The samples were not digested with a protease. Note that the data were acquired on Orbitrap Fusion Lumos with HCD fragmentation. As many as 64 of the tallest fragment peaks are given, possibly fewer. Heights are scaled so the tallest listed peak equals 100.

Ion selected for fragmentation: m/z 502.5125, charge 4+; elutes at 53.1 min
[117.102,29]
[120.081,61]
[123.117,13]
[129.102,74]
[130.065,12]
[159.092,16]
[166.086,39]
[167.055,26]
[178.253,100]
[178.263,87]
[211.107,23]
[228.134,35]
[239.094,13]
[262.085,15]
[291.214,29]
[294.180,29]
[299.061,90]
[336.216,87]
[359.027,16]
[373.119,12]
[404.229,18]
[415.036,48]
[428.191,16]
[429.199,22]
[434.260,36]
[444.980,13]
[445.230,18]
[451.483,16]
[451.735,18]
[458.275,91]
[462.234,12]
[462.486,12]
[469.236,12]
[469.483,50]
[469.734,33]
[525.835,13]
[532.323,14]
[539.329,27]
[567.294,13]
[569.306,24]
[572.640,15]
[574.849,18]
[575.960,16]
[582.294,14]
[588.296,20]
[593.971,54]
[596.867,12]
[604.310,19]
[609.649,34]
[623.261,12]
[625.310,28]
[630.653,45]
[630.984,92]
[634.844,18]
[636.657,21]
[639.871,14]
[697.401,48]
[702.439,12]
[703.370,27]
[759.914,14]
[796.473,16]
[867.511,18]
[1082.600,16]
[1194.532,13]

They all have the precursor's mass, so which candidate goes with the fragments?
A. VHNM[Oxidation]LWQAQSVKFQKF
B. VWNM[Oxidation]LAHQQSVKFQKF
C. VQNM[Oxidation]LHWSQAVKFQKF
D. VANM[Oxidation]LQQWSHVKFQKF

The answer is VQNM[Oxidation]LHWSQAVKFQKF, option C. Totals of matched b and y ions: 8 for A, 6 for B, 14 for C and 6 for D.

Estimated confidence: near certain
Fragment annotation: {"immonium F": 120.081, "immonium W": 159.092, "y1": 166.086, "b2-NH3": 211.107, "b2": 228.134, "y2": 294.180, "y3-H2O": 404.229, "y7++": 434.260, "internal KFQK": 532.323, "y4": 569.306, "y14+++": 593.971, "y10++": 634.844, "y15+++": 636.657, "y5": 697.401, "y11++": 703.370, "y12++": 759.914, "y6": 796.473, "y7": 867.511, "y9": 1082.600, "b10-NH3": 1194.532}